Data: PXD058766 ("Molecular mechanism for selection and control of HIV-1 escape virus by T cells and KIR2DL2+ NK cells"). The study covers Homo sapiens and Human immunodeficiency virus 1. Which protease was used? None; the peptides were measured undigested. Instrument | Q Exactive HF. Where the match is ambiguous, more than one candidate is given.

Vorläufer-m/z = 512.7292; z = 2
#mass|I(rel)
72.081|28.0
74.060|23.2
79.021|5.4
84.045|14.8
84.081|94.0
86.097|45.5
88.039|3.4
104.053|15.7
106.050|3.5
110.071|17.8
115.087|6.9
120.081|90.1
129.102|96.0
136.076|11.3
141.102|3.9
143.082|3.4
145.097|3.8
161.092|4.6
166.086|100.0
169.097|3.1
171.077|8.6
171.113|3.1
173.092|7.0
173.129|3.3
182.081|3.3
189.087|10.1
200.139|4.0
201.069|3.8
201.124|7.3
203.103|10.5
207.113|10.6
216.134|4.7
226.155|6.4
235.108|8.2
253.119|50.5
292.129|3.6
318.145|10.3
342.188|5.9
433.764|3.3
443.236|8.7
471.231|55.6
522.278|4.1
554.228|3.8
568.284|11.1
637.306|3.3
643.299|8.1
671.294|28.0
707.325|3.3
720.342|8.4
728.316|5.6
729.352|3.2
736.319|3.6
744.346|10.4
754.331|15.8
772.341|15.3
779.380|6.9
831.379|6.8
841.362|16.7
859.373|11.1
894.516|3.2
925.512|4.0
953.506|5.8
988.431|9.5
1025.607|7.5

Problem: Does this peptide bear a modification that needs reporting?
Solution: None.

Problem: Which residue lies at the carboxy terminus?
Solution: It is phenylalanine (F).

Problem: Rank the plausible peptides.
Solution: RANEPCTSF
Match probability: 0.99

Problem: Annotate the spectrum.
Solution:
| m/z | ion |
|---|---|
| 166.086 | y1 |
| 253.119 | y2 |
| 554.228 | y5 |
| 342.188 | b3 |
| 471.231 | b4 |
| 568.284 | b5 |
| 671.294 | b6 |
| 772.341 | b7 |
| 859.373 | b8 |
| 235.108 | y2-H2O |
| 754.331 | b7-H2O |
| 841.362 | b8-H2O |
| 443.236 | a4 |
| 643.299 | a6 |
| 744.346 | a7 |
| 831.379 | a8 |
| 161.092 | int. TS-CO |
| 171.077 | int. TS-H2O |
| 189.087 | int. TS |
| 201.069 | int. PC |
| 74.060 | imm T |
| 84.045 | imm E-H2O |
| 120.081 | imm F |

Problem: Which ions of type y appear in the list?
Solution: y1, y2 and y5.

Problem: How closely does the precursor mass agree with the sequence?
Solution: The deviation from the calculated m/z of 512.7295 is -0.5 ppm.

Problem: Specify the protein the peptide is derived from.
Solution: Nuclear receptor coactivator 4 (NCOA4, Q13772, Homo sapiens), residues 405 to 413.